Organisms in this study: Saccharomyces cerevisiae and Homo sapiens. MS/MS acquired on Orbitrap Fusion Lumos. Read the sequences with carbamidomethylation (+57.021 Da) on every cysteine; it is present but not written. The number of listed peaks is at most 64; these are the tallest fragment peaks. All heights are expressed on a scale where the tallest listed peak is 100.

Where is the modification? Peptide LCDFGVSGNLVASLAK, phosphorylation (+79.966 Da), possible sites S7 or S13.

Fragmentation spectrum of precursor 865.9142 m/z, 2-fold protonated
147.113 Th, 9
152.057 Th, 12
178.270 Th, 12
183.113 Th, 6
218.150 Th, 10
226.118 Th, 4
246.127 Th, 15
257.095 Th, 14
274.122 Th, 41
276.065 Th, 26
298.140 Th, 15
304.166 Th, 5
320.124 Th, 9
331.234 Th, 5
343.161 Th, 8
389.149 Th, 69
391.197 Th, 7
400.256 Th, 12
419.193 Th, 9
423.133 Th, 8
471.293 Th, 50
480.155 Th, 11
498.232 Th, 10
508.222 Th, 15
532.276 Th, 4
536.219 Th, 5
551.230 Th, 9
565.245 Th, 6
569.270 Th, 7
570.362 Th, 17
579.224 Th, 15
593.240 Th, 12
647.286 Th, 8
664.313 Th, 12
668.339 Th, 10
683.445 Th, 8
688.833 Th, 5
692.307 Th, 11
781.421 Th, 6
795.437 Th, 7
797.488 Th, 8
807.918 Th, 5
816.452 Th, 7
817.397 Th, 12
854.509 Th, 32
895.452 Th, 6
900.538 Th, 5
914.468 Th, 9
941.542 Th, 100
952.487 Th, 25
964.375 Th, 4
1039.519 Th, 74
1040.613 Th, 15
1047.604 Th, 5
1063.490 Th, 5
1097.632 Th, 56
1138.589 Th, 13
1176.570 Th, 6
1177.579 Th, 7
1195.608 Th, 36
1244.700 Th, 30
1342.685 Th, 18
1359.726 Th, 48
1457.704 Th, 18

S13 accounts for y4 at 498.232, y6 at 668.339 and y9 at 952.487, which S7 cannot do. The modified residue is S13: LCDFGVSGNLVAS(ph)LAK.

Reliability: 99%
Identified fragments: y1 at 147.113; y2 at 218.150; y3 at 331.234; y4 at 498.232; y5 at 569.270; y6 at 668.339; y7 at 781.421; y9 at 952.487; y10 at 1039.519; y11 at 1138.589; y12 at 1195.608; y13 at 1342.685; y14 at 1457.704; b2 at 274.122; b3 at 389.149; b4 at 536.219; b5 at 593.240; b6 at 692.307; b10 at 1063.490; y4-H3PO4 at 400.256; y5-H3PO4 at 471.293; y6-H3PO4 at 570.362; y7-H3PO4 at 683.445; y8-H3PO4 at 797.488; y9-H3PO4 at 854.509; y10-H3PO4 at 941.542; y11-H3PO4 at 1040.613; y12-H3PO4 at 1097.632; y13-H3PO4 at 1244.700; y14-H3PO4 at 1359.726; a2 at 246.127; a4 at 508.222; a5 at 565.245; a6 at 664.313; int(CD) at 276.065; int(FGV) at 304.166; int(DFG) at 320.124; int(FGVS) at 391.197; int(DFGV) at 419.193; int(CDF) at 423.133; int(CDFG) at 480.155